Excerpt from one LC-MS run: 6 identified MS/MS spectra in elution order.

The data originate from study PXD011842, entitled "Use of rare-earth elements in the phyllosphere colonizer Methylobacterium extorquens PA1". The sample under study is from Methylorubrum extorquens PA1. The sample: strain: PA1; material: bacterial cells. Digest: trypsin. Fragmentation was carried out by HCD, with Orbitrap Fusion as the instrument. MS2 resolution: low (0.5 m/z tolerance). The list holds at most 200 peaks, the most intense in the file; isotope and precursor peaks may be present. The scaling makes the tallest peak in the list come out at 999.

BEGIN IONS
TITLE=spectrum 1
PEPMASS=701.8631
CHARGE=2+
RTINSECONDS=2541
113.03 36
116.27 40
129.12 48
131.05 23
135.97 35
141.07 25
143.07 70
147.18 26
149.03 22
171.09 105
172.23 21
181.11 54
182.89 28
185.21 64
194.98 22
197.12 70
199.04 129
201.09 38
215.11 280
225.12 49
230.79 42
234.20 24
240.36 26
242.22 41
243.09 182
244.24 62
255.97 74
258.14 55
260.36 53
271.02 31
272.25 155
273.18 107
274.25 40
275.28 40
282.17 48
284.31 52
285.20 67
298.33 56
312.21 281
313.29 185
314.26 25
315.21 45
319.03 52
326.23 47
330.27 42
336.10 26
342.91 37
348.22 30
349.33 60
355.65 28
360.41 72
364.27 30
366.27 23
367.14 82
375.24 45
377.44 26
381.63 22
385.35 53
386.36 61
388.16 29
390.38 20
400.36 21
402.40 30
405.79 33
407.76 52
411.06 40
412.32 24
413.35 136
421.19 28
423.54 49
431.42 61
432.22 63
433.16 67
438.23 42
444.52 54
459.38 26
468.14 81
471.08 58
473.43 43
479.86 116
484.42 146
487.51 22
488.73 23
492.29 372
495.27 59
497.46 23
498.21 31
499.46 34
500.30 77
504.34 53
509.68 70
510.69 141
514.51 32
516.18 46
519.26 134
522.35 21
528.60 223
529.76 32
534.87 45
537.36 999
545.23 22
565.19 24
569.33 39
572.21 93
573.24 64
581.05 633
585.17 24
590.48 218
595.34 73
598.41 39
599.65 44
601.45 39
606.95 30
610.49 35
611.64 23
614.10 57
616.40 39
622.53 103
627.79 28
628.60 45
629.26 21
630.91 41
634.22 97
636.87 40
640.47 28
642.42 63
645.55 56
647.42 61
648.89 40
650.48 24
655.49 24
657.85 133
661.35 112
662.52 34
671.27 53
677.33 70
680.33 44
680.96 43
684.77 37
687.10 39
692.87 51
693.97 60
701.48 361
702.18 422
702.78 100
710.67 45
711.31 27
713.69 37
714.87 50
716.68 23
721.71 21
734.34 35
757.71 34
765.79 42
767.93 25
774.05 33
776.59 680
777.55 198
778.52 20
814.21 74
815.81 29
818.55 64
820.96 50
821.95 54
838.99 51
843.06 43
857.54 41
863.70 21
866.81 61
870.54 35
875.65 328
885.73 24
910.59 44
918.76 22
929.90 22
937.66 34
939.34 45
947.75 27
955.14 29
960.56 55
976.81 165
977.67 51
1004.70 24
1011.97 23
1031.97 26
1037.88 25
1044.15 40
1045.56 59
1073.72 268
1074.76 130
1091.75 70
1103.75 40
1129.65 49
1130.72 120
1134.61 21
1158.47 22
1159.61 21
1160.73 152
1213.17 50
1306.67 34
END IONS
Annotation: 215.11 a2, 243.09 b2, 312.21 b3-H2O, 330.27 b3, 479.86 y10-H2O 2+, 519.26 y5, 528.60 b5 or y11-H2O 2+, 537.36 y11 2+, 581.05 y12 2+, 590.48 y6, 661.35 y7, 662.52 y7 M+1, 776.59 y8, 777.55 y8 M+1, 875.65 y9, 976.81 y10, 977.67 y10 M+1, 1073.72 y11, 1074.76 y11 M+1, 1129.65 b12, 1160.73 y12
Top candidate: EISPTVDAASGTVR
ID confidence: high, 99%
Other possibilities: none in contention
Formula: C58H99N17O23

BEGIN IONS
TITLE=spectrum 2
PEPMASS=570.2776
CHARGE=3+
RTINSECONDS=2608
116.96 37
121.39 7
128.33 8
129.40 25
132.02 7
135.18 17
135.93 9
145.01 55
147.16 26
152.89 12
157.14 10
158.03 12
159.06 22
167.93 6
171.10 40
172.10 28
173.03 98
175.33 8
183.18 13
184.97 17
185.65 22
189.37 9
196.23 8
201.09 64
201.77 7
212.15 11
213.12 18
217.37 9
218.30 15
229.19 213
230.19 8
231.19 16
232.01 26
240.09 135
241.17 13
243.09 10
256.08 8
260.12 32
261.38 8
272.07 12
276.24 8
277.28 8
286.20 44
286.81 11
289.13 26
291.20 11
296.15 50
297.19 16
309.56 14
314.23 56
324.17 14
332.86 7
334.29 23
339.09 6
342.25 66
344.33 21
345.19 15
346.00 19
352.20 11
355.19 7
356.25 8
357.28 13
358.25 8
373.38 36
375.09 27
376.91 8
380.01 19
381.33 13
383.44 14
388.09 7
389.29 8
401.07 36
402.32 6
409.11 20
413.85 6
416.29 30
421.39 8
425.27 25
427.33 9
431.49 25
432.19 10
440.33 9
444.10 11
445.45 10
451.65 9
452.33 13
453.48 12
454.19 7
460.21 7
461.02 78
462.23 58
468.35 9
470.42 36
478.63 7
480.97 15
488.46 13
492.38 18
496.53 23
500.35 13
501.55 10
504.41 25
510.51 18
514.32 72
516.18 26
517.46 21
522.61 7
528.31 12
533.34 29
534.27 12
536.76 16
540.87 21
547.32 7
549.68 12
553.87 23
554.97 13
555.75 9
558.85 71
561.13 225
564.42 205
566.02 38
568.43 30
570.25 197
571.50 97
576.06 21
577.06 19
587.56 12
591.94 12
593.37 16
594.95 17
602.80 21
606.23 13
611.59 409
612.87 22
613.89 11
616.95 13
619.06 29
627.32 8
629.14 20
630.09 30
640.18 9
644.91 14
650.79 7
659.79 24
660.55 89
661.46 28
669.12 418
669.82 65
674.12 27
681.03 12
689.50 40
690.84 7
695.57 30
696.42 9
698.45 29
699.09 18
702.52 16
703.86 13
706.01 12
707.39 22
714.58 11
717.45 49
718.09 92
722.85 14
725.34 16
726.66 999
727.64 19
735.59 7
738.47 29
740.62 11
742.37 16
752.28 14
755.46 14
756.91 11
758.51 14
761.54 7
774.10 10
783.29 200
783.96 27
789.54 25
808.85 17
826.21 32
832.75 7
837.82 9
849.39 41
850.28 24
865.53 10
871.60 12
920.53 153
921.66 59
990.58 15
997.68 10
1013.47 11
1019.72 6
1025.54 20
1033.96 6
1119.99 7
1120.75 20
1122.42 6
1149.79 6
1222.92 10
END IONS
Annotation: 145.01 b2, 240.09 b3-H2O, 517.46 y9 2+, 561.13 y5 or y10 2+, 564.42 p-H2O 3+, 611.59 y11 2+, 669.12 y12 2+, 689.50 y6, 726.66 y13 2+, 783.29 y14 2+, 789.54 b8, 849.39 y7, 850.28 y7 M+1, 920.53 y8, 921.66 y8 M+1
Top candidate: GSLDDTSIAC(cam)KVETGR
ID confidence: high, 99%
Other possibilities: none in contention
Formula: C68H117N21O28S

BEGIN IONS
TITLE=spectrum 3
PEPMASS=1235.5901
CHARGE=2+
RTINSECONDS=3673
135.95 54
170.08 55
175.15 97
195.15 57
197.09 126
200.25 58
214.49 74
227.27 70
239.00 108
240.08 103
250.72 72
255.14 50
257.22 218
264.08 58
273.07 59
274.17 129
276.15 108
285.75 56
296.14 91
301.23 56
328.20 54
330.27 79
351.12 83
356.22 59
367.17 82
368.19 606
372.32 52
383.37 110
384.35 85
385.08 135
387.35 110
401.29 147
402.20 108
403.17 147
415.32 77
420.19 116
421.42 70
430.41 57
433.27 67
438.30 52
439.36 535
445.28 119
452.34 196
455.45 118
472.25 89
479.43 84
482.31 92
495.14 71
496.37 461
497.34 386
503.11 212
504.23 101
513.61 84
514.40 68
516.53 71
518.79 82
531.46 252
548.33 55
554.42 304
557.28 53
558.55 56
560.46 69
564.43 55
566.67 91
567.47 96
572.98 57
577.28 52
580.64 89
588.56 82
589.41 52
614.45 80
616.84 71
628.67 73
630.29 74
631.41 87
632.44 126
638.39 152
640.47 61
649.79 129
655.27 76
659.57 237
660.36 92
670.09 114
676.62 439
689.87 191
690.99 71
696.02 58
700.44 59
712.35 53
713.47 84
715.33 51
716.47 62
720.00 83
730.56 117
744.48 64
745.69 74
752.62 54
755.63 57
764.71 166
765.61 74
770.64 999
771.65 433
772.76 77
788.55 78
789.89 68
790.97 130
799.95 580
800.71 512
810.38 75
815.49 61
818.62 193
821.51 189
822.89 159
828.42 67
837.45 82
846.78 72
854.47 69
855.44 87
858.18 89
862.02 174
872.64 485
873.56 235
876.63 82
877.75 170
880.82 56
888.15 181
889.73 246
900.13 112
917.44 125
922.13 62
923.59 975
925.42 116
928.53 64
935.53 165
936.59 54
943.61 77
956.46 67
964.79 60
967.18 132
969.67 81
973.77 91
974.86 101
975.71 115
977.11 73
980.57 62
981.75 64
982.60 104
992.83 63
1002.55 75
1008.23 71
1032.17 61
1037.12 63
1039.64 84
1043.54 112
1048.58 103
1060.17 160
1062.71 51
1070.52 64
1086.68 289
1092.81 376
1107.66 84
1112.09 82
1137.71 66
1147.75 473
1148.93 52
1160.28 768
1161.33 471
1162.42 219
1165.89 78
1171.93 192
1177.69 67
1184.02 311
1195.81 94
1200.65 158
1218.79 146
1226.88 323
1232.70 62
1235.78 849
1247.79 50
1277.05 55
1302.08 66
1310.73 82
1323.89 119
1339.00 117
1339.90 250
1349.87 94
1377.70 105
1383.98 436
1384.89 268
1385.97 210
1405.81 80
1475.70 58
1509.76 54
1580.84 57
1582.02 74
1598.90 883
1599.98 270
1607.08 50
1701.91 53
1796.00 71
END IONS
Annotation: 175.15 y1, 257.22 b2, 438.30 b4-H2O, 439.36 y3, 496.37 b5-NH3, 554.42 y4, 676.62 b6, 755.63 b7-H2O, 799.95 y14 2+, 821.51 y7, 872.64 b8, 873.56 b8 M+1, 935.53 y8, 936.59 y8 M+1, 969.67 b9, 1107.66 y20 2+, 1147.75 y10, 1148.93 y10 M+1, 1171.93 y21 2+, 1177.69 b11-NH3, 1226.88 p-H2O 2+, 1323.89 b12, 1580.84 y14-H2O, 1598.90 y14, 1599.98 y14 M+1
Top candidate: QQQAGYPVPPQEPDNGPIDYTR
ID confidence: high, 99%
Other possibilities: none in contention
Formula: C108H160N30O37

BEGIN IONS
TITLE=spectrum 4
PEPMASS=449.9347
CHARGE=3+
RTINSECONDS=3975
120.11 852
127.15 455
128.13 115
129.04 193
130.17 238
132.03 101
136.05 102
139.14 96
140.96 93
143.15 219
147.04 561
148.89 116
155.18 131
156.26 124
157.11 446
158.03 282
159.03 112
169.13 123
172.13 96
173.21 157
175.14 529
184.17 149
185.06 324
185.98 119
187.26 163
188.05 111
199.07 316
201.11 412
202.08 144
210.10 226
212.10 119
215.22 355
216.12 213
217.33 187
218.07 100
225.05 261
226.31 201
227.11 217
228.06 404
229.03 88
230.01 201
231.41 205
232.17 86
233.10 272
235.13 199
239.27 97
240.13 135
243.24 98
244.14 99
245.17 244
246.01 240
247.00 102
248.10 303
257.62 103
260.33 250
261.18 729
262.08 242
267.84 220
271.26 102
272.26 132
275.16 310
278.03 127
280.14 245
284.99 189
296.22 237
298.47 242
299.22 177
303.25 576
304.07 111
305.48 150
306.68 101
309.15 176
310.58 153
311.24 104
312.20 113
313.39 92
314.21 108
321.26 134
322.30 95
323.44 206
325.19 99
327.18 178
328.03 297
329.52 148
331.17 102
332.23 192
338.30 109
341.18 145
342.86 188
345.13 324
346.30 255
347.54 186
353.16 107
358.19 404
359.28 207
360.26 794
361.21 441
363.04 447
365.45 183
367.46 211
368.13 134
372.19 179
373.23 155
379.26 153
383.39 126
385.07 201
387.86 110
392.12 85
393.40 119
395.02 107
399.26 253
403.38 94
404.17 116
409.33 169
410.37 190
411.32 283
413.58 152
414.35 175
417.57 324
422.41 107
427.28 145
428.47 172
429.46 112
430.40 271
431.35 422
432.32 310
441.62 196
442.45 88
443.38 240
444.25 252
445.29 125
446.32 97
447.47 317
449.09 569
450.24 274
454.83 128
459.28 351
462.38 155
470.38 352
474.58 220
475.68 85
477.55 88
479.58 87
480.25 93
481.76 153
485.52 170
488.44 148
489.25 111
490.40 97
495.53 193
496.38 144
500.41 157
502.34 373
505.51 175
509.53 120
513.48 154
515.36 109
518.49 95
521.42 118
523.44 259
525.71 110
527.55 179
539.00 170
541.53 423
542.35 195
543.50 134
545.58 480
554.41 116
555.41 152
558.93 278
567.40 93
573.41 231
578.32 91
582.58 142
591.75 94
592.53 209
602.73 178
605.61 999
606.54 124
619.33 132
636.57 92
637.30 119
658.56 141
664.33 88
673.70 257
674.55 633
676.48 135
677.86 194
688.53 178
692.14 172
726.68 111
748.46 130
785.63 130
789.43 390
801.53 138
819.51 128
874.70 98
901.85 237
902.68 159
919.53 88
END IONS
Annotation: 136.05 Imm-Y, 147.04 y1, 157.11 b2, 228.06 y2-H2O, 244.14 b3, 345.13 y3 or b4, 502.34 y9 2+ or b10 2+, 676.48 y6, 789.43 y7
Top candidate: VGSTLTIAPYVVK
ID confidence: high, 99%
Other possibilities: none in contention
Formula: C63H106N14O18

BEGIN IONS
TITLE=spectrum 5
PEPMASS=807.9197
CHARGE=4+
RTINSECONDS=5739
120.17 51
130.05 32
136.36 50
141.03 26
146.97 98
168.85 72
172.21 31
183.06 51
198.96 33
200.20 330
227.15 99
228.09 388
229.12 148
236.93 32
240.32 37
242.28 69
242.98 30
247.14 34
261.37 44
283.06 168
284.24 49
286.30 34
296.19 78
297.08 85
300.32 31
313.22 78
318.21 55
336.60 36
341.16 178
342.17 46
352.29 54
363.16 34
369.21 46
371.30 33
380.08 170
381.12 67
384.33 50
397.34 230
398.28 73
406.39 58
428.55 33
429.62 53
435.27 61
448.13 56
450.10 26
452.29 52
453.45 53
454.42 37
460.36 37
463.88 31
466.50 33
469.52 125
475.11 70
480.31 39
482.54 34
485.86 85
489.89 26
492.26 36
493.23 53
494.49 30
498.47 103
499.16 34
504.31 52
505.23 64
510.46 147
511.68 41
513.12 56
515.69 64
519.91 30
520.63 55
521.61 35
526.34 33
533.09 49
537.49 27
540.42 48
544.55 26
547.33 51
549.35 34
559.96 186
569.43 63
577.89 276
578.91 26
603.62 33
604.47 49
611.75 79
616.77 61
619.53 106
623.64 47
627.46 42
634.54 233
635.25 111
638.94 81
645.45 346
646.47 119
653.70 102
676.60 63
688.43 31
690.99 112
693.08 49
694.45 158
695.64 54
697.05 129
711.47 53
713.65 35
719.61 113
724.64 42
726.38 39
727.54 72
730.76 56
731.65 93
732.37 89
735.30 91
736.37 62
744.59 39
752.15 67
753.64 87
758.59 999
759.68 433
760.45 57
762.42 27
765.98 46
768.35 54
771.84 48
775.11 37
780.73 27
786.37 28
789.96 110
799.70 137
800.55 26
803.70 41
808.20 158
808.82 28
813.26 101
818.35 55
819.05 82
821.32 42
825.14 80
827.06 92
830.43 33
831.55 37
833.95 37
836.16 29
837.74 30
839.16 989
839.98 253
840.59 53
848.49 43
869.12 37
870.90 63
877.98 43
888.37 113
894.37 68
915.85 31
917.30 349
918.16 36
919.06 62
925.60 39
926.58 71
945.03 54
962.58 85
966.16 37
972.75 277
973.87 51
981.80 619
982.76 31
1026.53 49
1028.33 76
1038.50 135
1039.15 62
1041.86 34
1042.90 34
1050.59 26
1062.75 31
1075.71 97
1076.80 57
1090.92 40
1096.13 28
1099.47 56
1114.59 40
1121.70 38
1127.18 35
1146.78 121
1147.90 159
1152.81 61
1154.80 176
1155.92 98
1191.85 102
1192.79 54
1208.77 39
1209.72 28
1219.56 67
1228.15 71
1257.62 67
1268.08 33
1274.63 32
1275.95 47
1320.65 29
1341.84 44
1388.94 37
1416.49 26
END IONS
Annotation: 120.17 Imm-F, 146.97 y1, 380.08 b6 2+, 498.47 b4, 559.96 y14 3+, 577.89 b10 2+, 634.54 b11 2+, 645.45 y5 or b5, 744.59 y6, 758.59 b6, 759.68 b6 M+1, 839.16 y14 2+, 888.37 y15 2+, 917.30 y16 2+, 926.58 b8, 972.75 y17-H2O 2+, 981.80 y17 2+, 1038.50 y18 2+, 1121.70 y9, 1154.80 b10, 1155.92 b10 M+1, 1208.77 y10, 1209.72 y10 M+1
Top candidate: RLLDFLPANNIEGVPEIESFDDVNRLDK
ID confidence: fairly high, 90%
Other possibilities: none in contention
Formula: C143H226N38O47

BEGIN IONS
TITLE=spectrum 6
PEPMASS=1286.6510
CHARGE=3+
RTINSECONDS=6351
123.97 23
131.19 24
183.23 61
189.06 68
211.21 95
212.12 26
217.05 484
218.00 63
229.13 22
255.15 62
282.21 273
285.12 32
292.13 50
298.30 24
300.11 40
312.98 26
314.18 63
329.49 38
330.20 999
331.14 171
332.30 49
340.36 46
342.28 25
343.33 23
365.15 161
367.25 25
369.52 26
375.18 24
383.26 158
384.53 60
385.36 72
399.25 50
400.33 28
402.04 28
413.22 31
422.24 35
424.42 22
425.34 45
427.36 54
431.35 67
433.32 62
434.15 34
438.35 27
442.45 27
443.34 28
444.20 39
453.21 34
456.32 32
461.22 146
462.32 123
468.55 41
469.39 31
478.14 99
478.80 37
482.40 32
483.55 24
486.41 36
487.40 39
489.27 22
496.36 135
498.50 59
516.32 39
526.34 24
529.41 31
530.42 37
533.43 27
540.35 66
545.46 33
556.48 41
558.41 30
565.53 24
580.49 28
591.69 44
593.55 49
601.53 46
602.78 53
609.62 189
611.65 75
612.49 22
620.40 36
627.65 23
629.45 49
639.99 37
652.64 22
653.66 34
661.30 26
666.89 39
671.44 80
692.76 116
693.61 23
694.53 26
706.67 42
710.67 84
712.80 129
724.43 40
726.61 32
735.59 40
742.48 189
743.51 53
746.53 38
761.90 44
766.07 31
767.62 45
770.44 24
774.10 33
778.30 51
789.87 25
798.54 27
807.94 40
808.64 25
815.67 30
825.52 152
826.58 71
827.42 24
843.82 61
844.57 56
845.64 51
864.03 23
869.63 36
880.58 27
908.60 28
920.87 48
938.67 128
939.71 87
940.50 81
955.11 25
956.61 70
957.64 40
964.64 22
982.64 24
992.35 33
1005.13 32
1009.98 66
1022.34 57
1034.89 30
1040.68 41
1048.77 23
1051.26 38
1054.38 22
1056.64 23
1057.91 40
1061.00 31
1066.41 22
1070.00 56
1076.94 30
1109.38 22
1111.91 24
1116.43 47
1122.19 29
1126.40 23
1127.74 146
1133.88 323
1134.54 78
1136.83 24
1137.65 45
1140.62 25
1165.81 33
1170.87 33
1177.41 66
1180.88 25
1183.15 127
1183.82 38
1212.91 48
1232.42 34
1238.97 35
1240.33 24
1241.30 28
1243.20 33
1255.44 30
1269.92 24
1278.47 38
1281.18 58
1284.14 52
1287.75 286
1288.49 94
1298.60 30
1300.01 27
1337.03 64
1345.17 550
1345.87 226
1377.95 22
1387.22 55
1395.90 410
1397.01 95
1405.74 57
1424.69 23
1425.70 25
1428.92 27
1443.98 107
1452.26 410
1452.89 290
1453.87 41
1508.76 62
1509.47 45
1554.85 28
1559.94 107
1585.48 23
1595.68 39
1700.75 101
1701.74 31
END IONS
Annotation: 217.05 b2, 330.20 b3, 431.35 y4, 461.22 b4, 558.41 b5, 671.44 b6, 712.80 y14 2+, 742.48 b7, 743.51 b7 M+1, 825.52 b8-H2O, 826.58 b8-H2O M+1, 956.61 b9, 957.64 b9 M+1, 1133.88 y22 2+, 1424.69 y14, 1425.70 y14 M+1
Top candidate: SELMPLATIITPNLPEAATLLDEGEAGHENEAVAQGR
ID confidence: fairly high, 90%
Other possibilities: none in contention
Formula: C165H269N45O59S
Taxon: Methylorubrum extorquens